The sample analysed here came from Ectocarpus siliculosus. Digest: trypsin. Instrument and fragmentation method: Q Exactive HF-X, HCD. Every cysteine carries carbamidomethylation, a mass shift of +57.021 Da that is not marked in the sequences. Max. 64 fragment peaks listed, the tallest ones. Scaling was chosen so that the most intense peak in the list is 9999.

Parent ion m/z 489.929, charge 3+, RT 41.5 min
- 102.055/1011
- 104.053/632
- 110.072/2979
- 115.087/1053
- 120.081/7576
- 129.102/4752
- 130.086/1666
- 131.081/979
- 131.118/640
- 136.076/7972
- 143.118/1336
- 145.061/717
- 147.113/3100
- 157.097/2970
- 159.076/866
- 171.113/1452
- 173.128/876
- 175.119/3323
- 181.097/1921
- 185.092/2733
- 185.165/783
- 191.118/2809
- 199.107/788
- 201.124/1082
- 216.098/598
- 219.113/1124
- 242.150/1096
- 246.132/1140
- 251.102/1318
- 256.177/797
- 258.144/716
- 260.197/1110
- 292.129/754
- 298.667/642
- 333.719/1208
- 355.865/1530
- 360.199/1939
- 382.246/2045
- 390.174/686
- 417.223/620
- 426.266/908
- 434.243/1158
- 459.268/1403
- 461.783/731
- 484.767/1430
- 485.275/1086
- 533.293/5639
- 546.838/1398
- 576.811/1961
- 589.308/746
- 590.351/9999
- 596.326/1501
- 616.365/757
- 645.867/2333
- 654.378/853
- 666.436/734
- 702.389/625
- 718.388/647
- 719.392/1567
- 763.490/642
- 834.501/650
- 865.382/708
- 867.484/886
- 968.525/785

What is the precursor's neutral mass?
M = (m/z − 1.00728) × 3 = 1466.765 Da.

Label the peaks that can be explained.
| m/z | ion |
|---|---|
| 175.119 | y(1) |
| 360.199 | y(4) |
| 459.268 | y(5) |
| 596.326 | y(6) |
| 298.667 | y(6)(2+) |
| 867.484 | y(9) |
| 434.243 | y(9)(2+) |
| 968.525 | y(10) |
| 484.767 | y(10)(2+) |
| 533.293 | y(11)(2+) |
| 576.811 | y(12)(2+) |
| 417.223 | y(13)(3+) |
| 219.113 | b(2) |
| 191.118 | a(2) |
| 110.072 | imm(H) |
| 120.081 | imm(F) |

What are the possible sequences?
1. FAPSPTGTLHVGGAR [confident, 99%]